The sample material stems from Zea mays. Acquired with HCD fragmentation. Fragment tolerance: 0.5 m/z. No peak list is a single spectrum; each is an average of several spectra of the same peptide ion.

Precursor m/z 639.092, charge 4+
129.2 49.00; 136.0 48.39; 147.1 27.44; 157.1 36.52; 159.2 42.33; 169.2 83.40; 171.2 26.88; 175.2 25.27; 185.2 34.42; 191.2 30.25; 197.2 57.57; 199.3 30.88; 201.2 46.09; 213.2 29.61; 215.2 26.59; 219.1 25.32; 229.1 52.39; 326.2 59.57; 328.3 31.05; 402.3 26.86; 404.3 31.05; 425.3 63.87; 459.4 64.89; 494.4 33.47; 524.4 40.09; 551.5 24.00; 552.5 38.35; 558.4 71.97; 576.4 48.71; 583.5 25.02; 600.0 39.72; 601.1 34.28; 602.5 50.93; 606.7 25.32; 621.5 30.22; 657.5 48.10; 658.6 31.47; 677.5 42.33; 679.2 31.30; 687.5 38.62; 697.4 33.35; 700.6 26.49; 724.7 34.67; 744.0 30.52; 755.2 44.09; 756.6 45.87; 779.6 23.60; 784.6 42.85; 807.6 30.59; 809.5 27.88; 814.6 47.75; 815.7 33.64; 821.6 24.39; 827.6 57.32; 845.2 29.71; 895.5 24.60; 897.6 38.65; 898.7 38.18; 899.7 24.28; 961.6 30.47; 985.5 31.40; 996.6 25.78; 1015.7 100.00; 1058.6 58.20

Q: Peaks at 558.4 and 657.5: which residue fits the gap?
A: With a residue mass of 99.1, valine (V) matches the gap of 99.1.

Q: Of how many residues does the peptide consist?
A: Length: 26 residues.

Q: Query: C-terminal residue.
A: That is lysine (K).

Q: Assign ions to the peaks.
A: y1 +K 147.1, y4 +PSA 402.3, y5 +G 459.4, y6 +V 558.4, y7 +V 657.5, y8 +V 756.6, y9 +A 827.6, y15++ 724.7, y18++ +AGL 845.2, y19+++ +E 606.7, y21++ +PD 1015.7, b2 +PV 197.2, b3 +E 326.2, b4 +V 425.3, b4++ 213.2, b5 +V 524.4, b6 +P 621.5, b15++ 755.2, b24+++ 779.6, a2 169.2, y17++ or y9-H2O 809.5

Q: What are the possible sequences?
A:
- PVEVVPDEAGLHGAHFAAVVVGPSAK	almost certain

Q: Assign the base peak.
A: Assignment for m/z 1015.7: y21++, i.e. the last 21 residues (PDEAGLHGAHFAAVVVGPSAK), charge 2+.

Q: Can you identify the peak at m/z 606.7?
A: mz=606.7; ion=y19+++; description=the last 19 residues (EAGLHGAHFAAVVVGPSAK), charge 3+

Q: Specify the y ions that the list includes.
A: y1, y4, y5, y6, y7, y8, y9, y15, y18, y19 and y21.

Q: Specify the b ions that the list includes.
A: b2, b3, b4, b5, b6, b15 and b24.